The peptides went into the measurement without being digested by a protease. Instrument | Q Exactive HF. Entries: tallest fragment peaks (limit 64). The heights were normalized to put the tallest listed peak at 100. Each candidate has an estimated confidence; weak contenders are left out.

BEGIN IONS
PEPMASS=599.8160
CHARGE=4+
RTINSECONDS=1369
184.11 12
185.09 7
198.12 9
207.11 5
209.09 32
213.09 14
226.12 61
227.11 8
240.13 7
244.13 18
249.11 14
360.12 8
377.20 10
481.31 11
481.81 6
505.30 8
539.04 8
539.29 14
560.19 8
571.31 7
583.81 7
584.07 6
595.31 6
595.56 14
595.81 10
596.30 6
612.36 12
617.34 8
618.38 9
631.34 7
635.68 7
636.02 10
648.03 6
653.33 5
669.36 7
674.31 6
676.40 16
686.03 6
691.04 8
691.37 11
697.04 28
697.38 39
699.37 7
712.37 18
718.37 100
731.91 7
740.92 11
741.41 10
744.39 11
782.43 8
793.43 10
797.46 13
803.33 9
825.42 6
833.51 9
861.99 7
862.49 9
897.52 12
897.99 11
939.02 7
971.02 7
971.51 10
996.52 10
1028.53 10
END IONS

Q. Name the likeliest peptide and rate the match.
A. DKPDM(ox)AEIEKFDKSKLKKTE, probability 99%

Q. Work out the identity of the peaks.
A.
185.09: int(PD-CO)
213.09: int(PD)
226.12: b2-H2O
244.13: b2
249.11: y2
377.20: y3
481.31: y8 2+
505.30: y4
539.04: y18 4+
539.29: y18 4+ M+1
583.81: p-CH4SO 4+
584.07: p-CH4SO 4+ M+1
595.31: p-H2O 4+
595.56: p-NH3 4+
595.81: p-NH3 4+ M+1
612.36: y10 2+
618.38: y5
676.40: y11 2+
686.03: y17 3+
718.37: y18 3+
731.91: y12-H2O 2+
740.92: y12 2+
797.46: y13 2+
803.33: b7
833.51: y7
861.99: y14 2+
862.49: y14 2+ M+1
939.02: y16-CH4SO 2+
971.02: y16 2+
1028.53: y17 2+